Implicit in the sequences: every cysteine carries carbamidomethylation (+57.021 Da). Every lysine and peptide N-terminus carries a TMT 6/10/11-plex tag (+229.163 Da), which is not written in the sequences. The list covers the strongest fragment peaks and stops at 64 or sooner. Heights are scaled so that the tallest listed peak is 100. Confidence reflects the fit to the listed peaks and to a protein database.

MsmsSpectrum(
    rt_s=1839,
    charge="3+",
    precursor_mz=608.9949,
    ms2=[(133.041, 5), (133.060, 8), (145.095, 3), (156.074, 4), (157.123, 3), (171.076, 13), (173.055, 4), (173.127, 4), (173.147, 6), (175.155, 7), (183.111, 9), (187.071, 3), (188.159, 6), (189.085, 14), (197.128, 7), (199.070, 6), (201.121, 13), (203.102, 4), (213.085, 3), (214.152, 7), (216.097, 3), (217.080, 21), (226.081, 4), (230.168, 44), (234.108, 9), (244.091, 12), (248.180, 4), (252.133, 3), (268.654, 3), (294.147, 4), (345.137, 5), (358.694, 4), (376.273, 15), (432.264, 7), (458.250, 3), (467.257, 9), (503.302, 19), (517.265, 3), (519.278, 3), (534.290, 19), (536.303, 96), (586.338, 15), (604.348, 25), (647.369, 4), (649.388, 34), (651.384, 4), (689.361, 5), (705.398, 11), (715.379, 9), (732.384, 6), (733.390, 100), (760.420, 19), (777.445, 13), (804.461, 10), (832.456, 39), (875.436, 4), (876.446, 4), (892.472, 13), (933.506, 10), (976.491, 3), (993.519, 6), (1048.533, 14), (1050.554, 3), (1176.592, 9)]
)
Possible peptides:
1. TTATEVTDQICK (99%)
Precursor mass error: -4.2 ppm; Cleavages seen: 10 of 11; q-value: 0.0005
Fragment annotation: imm(C(cam)) = 133.04; internal VT-CO = 173.13; internal VT-H2O = 183.11; internal TD-CO = 189.09; internal TD-H2O = 199.07; internal VT = 201.12; internal DQ-CO = 216.10; internal TD = 217.08; tag ion = 230.17; internal DQ = 244.09; y2(2+) = 268.65; internal TDQ = 345.14; y1 = 376.27; b2 = 432.26; b3 = 503.30; y2-NH3 = 519.28; y2 = 536.30; b4-H2O = 586.34; b4 = 604.35; y3 = 649.39; a5 = 705.40; b5-H2O = 715.38; b5 = 733.39; y4-NH3 = 760.42; y4 = 777.45; a6 = 804.46; b6 = 832.46; y5 = 892.47; b7 = 933.51; y6-NH3 = 976.49; y6 = 993.52; b8 = 1048.53; b9 = 1176.59

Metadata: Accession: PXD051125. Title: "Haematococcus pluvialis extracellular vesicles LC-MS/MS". Sample conditions: organism: Haematococcus pluvialis; material: extracellular vesicles from culture medium; treatment: high light (350 µmol/m2/s) and sodium acetate (45 mM) stress; extract: exosome protein extraction kit, tryptic peptides; method: TMT labelling, HPLC fractionation, LC-MS/MS. The proteins had been digested by trypsin.